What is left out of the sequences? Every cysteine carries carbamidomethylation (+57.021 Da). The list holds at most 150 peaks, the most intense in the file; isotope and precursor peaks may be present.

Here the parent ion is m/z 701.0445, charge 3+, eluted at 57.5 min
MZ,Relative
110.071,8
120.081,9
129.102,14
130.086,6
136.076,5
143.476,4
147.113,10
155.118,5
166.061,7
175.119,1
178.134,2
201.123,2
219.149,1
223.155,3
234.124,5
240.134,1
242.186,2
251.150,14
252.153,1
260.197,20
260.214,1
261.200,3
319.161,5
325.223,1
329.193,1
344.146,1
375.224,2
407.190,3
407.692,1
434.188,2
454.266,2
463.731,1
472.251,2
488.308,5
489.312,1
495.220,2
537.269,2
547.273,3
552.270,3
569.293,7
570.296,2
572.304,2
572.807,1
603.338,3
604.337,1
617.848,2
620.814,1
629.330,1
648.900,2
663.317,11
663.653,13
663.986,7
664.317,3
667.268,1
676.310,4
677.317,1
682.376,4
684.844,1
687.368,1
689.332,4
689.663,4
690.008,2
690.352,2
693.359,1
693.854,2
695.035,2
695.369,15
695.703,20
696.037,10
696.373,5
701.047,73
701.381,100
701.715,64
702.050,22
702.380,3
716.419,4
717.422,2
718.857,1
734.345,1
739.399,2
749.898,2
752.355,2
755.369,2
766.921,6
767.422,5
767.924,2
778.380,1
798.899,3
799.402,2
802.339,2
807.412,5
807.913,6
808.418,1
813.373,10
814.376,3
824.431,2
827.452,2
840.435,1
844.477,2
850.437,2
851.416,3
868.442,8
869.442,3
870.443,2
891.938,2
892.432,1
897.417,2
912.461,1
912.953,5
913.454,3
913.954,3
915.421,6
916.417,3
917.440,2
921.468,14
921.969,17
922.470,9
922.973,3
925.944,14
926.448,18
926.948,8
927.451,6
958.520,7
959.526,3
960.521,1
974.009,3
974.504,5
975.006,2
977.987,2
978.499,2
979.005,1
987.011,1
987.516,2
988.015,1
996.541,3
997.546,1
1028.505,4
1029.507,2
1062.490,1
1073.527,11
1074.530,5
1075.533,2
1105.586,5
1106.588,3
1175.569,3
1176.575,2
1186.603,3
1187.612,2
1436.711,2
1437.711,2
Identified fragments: 147.113 (y1 +K) | 260.197 (y2 +L) | 375.224 (y3 +D) | 488.308 (y4 +L) | 603.338 (y5 +D) | 716.419 (y6 +L) | 844.477 (y7 +Q) | 958.520 (y8 +N) | 1105.586 (y9 +F) | 766.921 (y13 2+) | 824.431 (y14 2+ +D) | 974.009 (y17 2+ +GIE) | 155.118 (b1 +[Delta:H(2)C(2)]-K) | 325.223 (b3 +GI) | 454.266 (b4 +E) | 569.293 (b5 +D) | 682.376 (b6 +L) | 739.399 (b7 +G) | 868.442 (b8 +E) | 996.541 (b9 +K) | 572.304 (b10 2+ +F) | 629.330 (b11 2+ +N) | 693.359 (b12 2+ +Q) | 749.898 (b13 2+ +L) | 807.412 (b14 2+ +D) | 921.468 (b16 2+ +LD) | 129.102 (y1-H2O) | 130.086 (y1-NH3) | 242.186 (y2-H2O) | 827.452 (y7-NH3) | 552.270 (b5-NH3) | 850.437 (b8-H2O) | 851.416 (b8-NH3) | 620.814 (b11-NH3 2+) | 684.844 (b12-NH3 2+) | 798.899 (b14-NH3 2+) | 912.461 (b16-H2O 2+) | 912.953 (b16-NH3 2+) | 695.035 (p-H2O 3+) | 695.369 (p-NH3 3+) | 701.047 (p 3+) | 344.146 (internal DLD) | 120.081 (imm. F) | 261.200 (y2 isotope) | 489.312 (y4 isotope) | 570.296 (b5 isotope) | 572.807 (b10 2+ isotope) | 604.337 (y5 isotope) | 695.703 (p-NH3 3+ isotope) | 696.037 (p-NH3 3+ 2nd isotope) | 696.373 (p-NH3 3+ 3rd isotope) | 701.381 (p 3+ isotope) | 701.715 (p 3+ 2nd isotope) | 702.050 (p 3+ 3rd isotope) | 717.422 (y6 isotope) | 767.422 (y13 2+ isotope) | 767.924 (y13 2+ 2nd isotope) | 799.402 (b14-NH3 2+ isotope) | 807.913 (b14 2+ isotope) | 808.418 (b14 2+ 2nd isotope) | 869.442 (b8 isotope) | 870.443 (b8 2nd isotope) | 913.454 (b16-NH3 2+ isotope) | 913.954 (b16-NH3 2+ 2nd isotope) | 921.969 (b16 2+ isotope) | 922.470 (b16 2+ 2nd isotope) | 922.973 (b16 2+ 3rd isotope) | 959.526 (y8 isotope) | 960.521 (y8 2nd isotope) | 974.504 (y17 2+ isotope) | 975.006 (y17 2+ 2nd isotope) | 997.546 (b9 isotope) | 1106.588 (y9 isotope)
Potential peptides:
  [Delta:H(2)C(2)]-KGIEDLGEKFNQLDLDLK - 0.90
Modifications: an acetaldehyde adduct on the N-terminus; Monoisotopic mass: 2100.1103 Da; Bond coverage: 16 of 17; Species: Caenorhabditis elegans; Residues the ladder does not order: G2-I3

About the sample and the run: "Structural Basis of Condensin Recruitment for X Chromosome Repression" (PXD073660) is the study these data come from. Biological source: Caenorhabditis elegans. Experimental condition: treatment: BS3 cross-linking; dose: 0.5 mM BS3; extract: in-gel trypsin digest of cross-linked bands. Peptides were produced with trypsin as the protease. Instrument for these spectra: Orbitrap Ascend.